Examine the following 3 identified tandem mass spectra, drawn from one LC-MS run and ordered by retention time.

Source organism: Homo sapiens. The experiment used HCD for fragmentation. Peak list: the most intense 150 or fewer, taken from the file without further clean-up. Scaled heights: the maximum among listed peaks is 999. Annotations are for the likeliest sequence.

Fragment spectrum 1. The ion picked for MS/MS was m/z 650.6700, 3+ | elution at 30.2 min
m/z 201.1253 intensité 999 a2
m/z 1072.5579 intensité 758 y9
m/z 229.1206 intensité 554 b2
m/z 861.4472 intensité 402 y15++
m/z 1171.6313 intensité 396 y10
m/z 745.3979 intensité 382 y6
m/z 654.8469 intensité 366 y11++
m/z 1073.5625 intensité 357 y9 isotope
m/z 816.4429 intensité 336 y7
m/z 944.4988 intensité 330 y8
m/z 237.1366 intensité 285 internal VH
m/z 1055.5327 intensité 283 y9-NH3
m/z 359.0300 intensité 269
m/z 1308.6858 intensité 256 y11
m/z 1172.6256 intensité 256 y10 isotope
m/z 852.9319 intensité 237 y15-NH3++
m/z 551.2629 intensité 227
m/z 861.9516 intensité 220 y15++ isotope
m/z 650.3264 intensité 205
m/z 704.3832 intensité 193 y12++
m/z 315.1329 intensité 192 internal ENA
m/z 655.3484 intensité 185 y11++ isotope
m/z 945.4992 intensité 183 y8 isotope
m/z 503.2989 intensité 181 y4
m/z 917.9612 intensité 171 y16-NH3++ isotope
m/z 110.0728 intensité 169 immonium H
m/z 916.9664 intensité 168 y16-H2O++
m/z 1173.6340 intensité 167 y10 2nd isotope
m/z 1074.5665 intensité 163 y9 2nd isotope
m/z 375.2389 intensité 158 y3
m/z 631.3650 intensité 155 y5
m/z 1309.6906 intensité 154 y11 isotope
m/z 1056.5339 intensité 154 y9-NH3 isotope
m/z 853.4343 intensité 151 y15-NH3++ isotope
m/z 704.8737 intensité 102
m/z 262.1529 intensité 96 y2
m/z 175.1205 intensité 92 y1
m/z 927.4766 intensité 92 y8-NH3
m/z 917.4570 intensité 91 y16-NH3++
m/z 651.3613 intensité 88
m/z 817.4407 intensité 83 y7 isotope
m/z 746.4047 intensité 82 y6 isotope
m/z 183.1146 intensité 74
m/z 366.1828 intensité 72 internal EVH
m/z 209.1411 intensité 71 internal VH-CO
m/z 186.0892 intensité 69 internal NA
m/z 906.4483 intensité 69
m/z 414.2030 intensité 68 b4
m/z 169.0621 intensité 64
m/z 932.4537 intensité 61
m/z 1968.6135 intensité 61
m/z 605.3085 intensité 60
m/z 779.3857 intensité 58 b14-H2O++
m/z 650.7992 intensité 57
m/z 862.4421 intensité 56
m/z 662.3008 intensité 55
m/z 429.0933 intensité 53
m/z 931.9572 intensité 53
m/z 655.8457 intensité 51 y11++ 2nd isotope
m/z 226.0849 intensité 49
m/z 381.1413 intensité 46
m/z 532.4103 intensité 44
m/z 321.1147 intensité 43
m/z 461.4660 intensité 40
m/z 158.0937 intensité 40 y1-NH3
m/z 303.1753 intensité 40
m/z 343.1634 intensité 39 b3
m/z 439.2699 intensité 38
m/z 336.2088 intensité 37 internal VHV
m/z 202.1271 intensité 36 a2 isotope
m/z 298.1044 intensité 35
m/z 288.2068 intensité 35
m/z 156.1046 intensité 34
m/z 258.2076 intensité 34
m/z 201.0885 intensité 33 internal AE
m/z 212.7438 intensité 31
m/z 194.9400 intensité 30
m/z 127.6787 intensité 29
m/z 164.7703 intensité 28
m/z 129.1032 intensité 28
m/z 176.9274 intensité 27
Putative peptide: VENAEVHVQQANQQLSR (prob. 0.99)

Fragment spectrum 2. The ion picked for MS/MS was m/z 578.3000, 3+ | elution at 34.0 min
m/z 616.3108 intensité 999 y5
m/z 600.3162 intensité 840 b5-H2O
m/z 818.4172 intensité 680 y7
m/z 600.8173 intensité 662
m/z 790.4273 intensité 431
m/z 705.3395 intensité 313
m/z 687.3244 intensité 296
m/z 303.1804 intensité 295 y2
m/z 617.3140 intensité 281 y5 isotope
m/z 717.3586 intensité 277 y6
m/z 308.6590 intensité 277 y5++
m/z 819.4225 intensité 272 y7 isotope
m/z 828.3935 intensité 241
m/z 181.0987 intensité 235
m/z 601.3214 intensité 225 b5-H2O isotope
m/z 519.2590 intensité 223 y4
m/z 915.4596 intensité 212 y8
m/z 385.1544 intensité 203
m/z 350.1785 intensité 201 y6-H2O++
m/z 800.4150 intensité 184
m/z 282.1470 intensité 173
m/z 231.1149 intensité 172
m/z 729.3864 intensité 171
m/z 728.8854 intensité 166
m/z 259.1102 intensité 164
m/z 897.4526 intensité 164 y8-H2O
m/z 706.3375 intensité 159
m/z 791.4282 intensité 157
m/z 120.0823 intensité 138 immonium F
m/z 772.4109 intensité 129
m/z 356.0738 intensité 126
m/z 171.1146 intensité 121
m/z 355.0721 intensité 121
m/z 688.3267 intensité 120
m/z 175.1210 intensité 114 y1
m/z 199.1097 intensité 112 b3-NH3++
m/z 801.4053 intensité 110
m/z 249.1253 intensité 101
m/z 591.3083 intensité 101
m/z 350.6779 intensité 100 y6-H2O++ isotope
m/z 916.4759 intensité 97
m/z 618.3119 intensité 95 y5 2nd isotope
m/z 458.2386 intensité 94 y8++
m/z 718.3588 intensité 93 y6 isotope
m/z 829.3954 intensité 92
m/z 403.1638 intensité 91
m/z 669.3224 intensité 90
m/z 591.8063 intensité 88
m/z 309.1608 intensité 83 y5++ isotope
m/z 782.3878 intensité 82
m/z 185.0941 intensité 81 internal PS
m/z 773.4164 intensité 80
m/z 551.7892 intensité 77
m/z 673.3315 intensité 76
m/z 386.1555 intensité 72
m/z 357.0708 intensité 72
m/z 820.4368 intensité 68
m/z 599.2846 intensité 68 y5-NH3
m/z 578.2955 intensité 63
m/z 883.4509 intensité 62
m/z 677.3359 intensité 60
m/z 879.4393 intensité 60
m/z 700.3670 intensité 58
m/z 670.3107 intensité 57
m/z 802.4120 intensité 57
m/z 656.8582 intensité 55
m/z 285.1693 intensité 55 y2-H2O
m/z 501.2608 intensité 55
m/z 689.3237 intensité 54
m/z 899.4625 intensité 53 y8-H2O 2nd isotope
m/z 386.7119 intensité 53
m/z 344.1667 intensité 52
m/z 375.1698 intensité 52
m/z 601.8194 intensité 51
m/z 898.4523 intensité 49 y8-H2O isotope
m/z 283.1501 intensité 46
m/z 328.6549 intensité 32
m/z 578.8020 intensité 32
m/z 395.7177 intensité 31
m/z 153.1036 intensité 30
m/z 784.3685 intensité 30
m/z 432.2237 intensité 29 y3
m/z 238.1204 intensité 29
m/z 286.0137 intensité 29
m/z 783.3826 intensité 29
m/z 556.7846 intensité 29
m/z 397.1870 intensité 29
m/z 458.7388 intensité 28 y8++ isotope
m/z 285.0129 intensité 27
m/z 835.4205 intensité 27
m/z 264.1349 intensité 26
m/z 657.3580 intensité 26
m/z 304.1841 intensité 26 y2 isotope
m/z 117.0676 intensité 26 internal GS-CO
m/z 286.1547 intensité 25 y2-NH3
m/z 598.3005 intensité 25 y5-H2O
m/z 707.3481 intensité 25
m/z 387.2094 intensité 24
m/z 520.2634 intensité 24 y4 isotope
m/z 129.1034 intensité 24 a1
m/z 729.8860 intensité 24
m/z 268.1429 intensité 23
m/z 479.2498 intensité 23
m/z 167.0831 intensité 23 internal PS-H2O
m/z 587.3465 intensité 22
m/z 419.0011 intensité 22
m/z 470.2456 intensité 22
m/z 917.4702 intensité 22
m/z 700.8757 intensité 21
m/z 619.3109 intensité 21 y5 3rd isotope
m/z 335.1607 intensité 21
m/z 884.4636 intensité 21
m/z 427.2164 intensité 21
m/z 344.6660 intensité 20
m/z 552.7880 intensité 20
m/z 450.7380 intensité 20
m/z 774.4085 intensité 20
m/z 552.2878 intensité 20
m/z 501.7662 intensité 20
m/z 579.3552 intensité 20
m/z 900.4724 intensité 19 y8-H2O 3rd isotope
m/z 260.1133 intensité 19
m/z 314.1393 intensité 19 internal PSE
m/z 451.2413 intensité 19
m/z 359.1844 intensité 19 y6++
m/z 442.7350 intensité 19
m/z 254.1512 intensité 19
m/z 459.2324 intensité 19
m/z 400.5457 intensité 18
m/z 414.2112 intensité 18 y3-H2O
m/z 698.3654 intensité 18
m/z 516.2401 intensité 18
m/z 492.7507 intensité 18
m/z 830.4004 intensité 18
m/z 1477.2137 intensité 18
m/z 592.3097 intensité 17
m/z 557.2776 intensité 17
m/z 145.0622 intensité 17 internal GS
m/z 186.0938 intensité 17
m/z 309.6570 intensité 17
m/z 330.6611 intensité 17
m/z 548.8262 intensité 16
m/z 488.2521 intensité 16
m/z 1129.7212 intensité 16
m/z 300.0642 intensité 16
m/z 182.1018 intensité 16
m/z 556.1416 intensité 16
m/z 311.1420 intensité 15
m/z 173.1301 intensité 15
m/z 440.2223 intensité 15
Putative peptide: (carb)-IKEFGSLPTTPSEQR (prob. 0.90)

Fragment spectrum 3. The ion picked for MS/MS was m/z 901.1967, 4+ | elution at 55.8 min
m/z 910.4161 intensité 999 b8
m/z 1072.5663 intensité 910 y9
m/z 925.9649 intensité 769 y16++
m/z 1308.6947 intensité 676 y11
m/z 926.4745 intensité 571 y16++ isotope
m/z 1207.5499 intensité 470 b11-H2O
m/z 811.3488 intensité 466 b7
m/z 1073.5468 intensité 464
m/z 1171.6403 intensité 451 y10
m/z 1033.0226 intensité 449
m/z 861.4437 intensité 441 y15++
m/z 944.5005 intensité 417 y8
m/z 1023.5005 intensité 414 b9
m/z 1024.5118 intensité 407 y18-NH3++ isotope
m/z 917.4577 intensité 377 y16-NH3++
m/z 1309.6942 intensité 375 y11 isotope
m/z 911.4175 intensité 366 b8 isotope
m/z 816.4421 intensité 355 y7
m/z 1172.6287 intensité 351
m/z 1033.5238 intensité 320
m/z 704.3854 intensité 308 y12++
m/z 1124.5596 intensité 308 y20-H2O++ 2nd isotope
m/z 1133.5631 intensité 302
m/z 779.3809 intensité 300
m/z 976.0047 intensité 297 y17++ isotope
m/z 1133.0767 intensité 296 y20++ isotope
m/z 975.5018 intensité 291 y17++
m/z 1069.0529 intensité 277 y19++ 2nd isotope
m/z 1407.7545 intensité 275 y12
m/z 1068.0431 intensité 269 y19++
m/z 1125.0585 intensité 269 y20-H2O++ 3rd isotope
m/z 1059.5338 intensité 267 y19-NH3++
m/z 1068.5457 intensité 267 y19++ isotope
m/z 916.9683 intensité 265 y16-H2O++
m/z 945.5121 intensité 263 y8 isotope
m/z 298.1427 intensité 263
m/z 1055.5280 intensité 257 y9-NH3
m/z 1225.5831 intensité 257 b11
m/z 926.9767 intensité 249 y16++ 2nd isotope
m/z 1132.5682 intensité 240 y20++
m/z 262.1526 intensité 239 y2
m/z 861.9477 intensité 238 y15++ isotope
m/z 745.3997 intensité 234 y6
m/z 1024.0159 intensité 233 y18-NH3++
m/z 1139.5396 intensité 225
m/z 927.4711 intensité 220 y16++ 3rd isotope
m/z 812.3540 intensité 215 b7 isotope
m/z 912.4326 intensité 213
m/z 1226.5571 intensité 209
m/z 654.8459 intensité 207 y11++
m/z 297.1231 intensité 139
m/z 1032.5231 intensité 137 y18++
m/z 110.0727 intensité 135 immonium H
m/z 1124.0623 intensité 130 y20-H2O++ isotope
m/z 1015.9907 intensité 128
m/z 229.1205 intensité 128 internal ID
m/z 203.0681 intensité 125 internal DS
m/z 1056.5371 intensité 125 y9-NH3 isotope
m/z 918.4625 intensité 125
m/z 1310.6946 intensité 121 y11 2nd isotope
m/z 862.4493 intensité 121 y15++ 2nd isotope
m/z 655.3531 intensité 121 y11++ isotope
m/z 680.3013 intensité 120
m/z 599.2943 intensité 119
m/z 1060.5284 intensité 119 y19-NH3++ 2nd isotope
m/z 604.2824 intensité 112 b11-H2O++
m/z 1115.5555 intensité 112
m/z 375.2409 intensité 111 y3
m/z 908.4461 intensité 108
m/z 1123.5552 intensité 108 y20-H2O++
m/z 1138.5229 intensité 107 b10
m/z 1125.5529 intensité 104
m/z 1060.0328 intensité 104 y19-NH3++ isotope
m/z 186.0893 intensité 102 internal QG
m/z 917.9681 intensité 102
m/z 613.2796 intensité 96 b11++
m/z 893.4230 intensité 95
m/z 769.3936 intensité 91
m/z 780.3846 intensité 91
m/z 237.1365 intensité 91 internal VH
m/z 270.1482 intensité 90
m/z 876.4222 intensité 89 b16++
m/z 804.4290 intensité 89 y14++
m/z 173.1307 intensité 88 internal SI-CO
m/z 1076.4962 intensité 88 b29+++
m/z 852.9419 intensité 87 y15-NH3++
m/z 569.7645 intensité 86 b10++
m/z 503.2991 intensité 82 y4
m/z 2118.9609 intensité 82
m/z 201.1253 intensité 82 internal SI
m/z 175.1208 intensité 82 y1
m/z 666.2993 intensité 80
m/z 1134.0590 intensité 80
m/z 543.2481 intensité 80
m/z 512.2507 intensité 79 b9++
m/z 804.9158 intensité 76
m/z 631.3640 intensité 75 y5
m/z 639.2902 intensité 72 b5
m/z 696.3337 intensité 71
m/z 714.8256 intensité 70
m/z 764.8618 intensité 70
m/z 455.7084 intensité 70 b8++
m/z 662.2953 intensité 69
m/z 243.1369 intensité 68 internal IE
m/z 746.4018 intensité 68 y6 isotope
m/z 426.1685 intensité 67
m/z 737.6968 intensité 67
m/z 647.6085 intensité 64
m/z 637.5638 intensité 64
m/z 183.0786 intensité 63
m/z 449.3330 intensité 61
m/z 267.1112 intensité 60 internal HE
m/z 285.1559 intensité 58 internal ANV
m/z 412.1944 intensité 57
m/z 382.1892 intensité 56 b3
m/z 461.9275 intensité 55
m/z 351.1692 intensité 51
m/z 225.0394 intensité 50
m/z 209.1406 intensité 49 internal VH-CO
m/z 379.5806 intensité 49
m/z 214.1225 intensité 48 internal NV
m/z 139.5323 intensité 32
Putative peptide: MIHEQGDVIDSIEANVENAEVHVQQANQQLSR (prob. 0.99)